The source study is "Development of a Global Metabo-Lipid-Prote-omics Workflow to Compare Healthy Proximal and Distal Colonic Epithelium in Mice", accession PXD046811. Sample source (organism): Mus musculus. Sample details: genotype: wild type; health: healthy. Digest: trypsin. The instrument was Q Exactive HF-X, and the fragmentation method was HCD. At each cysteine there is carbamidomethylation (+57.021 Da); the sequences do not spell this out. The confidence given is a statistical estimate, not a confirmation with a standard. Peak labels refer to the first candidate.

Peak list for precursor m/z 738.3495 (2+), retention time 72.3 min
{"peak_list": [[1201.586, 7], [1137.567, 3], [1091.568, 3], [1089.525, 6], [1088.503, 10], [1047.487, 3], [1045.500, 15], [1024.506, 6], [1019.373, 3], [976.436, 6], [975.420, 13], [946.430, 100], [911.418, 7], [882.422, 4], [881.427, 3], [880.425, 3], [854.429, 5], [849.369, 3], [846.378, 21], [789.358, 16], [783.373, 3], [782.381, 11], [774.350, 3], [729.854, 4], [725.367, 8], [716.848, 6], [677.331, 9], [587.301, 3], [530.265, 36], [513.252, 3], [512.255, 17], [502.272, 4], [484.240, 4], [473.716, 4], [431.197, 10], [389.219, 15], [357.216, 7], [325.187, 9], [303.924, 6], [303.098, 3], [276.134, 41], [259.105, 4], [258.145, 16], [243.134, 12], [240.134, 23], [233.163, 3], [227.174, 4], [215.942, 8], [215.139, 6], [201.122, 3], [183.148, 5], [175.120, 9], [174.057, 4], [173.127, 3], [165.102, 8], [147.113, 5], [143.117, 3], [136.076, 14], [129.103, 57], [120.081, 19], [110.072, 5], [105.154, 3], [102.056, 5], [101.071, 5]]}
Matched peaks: 102.056 -> immonium E, 174.057 -> b1+, 175.120 -> y1+, 303.098 -> b2+, 357.216 -> EKV internal, 431.197 -> b3+, 473.716 -> y8++, 502.272 -> a4+, 512.255 -> b4-H2O+, 530.265 -> b4+, 587.301 -> y10++, 677.331 -> y5+, 774.350 -> y6-H2O+, 849.369 -> y7+, 946.430 -> y8+, 1045.500 -> y9+
Peptide: (+42.01)-MEKVPGDMEIER (prob. 99%)
Precursor error: +3.3 ppm
Source protein: Cytoglobin (Cygb, Q9CX80)
Species: Mus musculus
Observed mass: 1474.684 Da
Stretches of unproven order: G6-D7, M8-E11